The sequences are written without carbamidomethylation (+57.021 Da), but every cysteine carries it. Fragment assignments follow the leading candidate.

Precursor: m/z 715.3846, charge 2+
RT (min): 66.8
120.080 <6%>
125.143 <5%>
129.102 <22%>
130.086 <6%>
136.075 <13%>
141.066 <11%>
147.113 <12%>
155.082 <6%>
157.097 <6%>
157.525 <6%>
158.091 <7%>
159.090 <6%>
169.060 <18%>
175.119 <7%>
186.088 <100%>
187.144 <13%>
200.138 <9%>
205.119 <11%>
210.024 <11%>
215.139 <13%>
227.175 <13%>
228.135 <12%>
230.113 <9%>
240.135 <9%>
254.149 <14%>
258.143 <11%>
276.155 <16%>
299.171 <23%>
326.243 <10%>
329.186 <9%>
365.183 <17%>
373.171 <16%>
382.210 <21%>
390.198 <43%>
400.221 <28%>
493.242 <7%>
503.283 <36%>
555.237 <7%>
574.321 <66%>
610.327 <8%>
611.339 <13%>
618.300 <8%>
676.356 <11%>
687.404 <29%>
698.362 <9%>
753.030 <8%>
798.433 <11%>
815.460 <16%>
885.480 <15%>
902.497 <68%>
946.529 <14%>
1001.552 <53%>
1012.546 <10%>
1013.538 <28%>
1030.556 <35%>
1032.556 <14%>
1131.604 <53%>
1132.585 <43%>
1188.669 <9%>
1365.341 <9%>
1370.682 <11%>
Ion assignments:
147.113	y1
276.155	y2
390.198	y3
503.283	y4
574.321	y5
687.404	y6
815.460	y7
902.497	y8
1030.556	y9
1131.604	y10
186.088	b2
299.171	b3
400.221	b4
129.102	y1-H2O
130.086	y1-NH3
258.143	y2-H2O
373.171	y3-NH3
798.433	y7-NH3
885.480	y8-NH3
1012.546	y9-H2O
1013.538	y9-NH3
169.060	b2-NH3
382.210	b4-H2O
158.091	a2
187.144	internal LT-CO
200.138	internal NL-CO
215.139	internal LT
228.135	internal NL
230.113	internal TQ
Assignment: ANLTQSQIALNEK [confident]
Molecular formula: C60H104N18O22; Matched intensity: 66%; From protein: Eukaryotic translation initiation factor 3 subunit F (EIF3F, O00303); Residues: 341-353; Taxon: Homo sapiens; Precursor neutral mass: 1428.755 Da; Peptide ends: one end was not made by the enzyme; Residues whose order the peaks leave open: A1-N2

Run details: The sample under study is from Homo sapiens. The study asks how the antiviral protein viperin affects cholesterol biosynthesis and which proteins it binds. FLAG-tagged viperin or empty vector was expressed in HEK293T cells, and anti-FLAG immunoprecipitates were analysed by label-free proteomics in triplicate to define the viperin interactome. Sample conditions: strain: HEK293T; material: cells; genotype: 3x-FLAG empty vector; treatment: anti-FLAG pull-down; extract: anti-FLAG immunoprecipitation. Digestion was done with trypsin. Spectra were acquired by HCD fragmentation; the instrument was Orbitrap Fusion.